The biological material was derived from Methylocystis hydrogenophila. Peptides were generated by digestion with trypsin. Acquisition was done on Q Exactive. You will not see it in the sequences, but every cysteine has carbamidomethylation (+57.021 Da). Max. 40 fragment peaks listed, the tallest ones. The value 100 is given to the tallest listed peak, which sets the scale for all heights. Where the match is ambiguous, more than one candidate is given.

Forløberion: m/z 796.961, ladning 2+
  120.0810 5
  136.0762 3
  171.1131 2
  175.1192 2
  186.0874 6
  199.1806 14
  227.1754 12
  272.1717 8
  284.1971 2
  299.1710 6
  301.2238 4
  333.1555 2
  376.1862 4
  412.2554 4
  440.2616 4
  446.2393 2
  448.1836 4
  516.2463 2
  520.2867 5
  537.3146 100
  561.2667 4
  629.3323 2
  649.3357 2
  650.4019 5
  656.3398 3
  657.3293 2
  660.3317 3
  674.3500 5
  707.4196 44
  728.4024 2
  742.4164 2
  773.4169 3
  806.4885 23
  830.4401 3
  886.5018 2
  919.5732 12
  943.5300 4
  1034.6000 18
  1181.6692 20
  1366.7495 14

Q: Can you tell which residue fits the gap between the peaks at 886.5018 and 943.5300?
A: The residue mass of glycine (G) is 57.0215, which matches the gap of 57.0282.

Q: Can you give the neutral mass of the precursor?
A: 1591.907 Da, which is the difference m/z − 1.00728 multiplied by 2.

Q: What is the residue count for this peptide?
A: Residue count: 15.

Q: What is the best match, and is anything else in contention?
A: LLGQFDLVGIPPAPR (probable, 85%); alternatively LLGQFDLVGLPPAPR (unlikely, 15%)
Leucine and isoleucine cannot be told apart here.

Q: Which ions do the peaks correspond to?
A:
- Imm-F, 120.0810
- internal LG, 171.1131
- y1, 175.1192
- internal GQ, 186.0874
- a2, 199.1806
- b2, 227.1754
- y2, 272.1717
- b3, 284.1971
- internal LGQ, 299.1710
- internal GQF, 333.1555
- internal FDL, 376.1862
- b4, 412.2554
- y4, 440.2616
- internal LGQF, 446.2393
- internal GQFD, 448.1836
- y5-NH3, 520.2867
- y5, 537.3146
- y6, 650.4019
- b6-H2O, 656.3398
- b6-NH3, 657.3293
- b6, 674.3500
- y7, 707.4196
- y8, 806.4885
- b8, 886.5018
- y9, 919.5732
- b9, 943.5300
- y10, 1034.6000
- y11, 1181.6692
- y13, 1366.7495